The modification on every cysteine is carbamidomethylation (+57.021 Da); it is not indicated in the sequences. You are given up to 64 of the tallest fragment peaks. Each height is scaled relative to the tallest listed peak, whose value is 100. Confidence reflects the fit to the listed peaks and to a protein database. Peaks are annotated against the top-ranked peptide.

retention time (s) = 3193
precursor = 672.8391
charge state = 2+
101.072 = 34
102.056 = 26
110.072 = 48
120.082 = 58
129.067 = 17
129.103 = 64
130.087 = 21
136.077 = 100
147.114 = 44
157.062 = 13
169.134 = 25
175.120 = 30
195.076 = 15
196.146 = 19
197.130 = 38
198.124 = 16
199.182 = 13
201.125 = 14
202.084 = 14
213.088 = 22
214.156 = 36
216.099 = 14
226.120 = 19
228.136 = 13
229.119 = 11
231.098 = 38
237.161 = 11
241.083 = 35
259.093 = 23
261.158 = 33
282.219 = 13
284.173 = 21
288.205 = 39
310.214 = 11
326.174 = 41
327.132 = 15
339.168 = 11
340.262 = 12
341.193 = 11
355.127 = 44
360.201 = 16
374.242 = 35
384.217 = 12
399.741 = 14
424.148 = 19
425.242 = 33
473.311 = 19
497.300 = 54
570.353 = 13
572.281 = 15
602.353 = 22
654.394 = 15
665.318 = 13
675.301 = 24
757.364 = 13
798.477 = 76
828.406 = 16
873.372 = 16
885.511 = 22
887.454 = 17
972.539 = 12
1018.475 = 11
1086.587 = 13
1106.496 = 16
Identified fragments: 147.11 is y1+, 261.16 is y2+, 374.24 is y3+, 473.31 is y4+, 602.35 is y5+, 798.48 is y7+, 399.74 is y7++, 885.51 is y8+, 972.54 is y9+, 1086.59 is y10+, 259.09 is b2+, 129.10 is y1-H2O+, 130.09 is y1-NH3+, 241.08 is b2-H2O+, 355.13 is b3-H2O+, 102.06 is a1+, 231.10 is a2+, 326.17 is internal PVE, 425.24 is internal PVEV
Rank 1: EENSSPVEVLNK
Chance of being right: 99%
Error: +5.0 ppm | Intensity explained: 38% | Species: Candida albicans

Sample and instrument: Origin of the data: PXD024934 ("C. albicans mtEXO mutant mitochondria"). Sample organism: Candida albicans. The proteins underwent trypsin digestion. Instrument used: LTQ Orbitrap Elite. Fragmentation used: HCD.